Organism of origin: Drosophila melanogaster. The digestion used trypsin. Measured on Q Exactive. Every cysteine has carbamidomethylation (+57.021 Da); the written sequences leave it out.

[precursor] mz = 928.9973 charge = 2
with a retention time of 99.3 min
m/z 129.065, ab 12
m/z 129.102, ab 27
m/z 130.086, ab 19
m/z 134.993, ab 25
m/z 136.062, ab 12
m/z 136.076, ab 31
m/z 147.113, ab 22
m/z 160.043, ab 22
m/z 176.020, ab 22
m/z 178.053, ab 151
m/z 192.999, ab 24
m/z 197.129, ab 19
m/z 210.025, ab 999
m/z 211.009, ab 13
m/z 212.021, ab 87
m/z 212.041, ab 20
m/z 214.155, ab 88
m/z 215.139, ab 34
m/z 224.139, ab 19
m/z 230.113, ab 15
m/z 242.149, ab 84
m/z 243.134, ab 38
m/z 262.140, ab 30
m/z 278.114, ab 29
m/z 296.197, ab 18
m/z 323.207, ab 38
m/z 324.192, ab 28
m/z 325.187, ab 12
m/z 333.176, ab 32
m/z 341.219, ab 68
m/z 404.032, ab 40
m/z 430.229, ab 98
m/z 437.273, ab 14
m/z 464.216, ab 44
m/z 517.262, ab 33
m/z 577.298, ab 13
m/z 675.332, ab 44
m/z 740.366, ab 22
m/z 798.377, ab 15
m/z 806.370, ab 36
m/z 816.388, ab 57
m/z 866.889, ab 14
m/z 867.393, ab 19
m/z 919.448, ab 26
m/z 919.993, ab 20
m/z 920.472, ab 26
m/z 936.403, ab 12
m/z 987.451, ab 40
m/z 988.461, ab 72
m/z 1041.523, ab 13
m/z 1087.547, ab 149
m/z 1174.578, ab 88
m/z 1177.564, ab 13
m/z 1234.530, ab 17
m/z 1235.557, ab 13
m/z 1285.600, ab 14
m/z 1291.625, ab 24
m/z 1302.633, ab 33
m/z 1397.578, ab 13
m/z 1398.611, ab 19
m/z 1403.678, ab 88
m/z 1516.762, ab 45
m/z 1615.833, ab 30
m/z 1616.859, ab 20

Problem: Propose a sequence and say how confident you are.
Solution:
  QIVLTQSPAIMSASPGQ(+0.98)K (95%)

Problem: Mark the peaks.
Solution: 1087.55: y11+, 430.23: y4+, 1403.68: y14+, 214.16: a2+, 1174.58: y12+, 242.15: b2+, 341.22: b3+, 1516.76: y15+, 675.33: y7+, 323.21: b3-H2O+, 806.37: y8+, 1302.63: y13+, 517.26: y5+, 333.18: y3+, 1615.83: y16+, 324.19: b3-NH3+, 129.10: y1-H2O+, 919.45: y9+, 920.47: precursor-NH3++, 147.11: y1+, 919.99: precursor-H2O++, 224.14: b2-H2O+, 130.09: y1-NH3+, 437.27: b4-NH3+, 1285.60: y13-NH3+

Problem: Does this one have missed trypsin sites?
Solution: There are none.

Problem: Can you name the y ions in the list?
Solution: y1, y3, y4, y5, y7, y8, y9, y11, y12, y13, y14, y15 and y16.

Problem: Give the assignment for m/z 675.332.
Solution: m/z 675.332 is y7+: the last 7 residues (SASPGQK), charge 1+.